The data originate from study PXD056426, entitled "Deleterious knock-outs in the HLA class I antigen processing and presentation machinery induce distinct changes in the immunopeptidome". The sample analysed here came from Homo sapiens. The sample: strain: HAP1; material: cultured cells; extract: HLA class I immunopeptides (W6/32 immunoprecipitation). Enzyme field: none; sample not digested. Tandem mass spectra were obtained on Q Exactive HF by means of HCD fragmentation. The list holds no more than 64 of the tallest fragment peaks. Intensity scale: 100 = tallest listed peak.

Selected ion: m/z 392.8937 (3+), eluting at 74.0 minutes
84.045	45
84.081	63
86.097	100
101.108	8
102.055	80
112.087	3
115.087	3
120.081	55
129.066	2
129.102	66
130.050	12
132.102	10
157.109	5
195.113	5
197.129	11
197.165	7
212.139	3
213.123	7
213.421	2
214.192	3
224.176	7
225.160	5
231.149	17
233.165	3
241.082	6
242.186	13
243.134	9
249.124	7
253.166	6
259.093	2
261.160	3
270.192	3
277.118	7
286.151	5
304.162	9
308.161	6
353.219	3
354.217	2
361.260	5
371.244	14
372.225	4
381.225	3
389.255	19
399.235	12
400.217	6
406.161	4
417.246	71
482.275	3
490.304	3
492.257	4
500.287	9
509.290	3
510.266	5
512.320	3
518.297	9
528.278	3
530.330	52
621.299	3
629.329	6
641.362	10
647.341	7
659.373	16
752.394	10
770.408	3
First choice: KLFEEIREI (prob. 99%)
Mods: none | Formula: C54H89N13O16 | Theoretical neutral mass: 1175.6550 Da | Error: +3.6 ppm | Cleavages seen: 6 of 8 | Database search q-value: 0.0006 | Taxon: Homo sapiens
What each peak is:
y1: 132.102
y3: 417.246
y4: 530.330
y5: 659.373
b2: 242.186
b3: 389.255
b4: 518.297
b5: 647.341
y2-18: 243.134
y3-18: 399.235
y3-17: 400.217
y4-18: 512.320
y5-18: 641.362
y6-18: 770.408
b2-18: 224.176
b2-17: 225.160
b3-18: 371.244
b3-17: 372.225
b4-18: 500.287
b5-18: 629.329
a1: 101.108
a2: 214.192
a3: 361.260
a4: 490.304
internal LF-28: 233.165
internal EE-18: 241.082
internal FE-28: 249.124
internal EE: 259.093
internal LF: 261.160
internal IR: 270.192
internal FE: 277.118
internal RE: 286.151
internal FEE: 406.161
internal EEIR: 528.278
immonium E-18: 84.045
immonium K-17: 84.081
immonium L/I: 86.097
immonium E: 102.055
immonium R-17: 112.087
immonium F: 120.081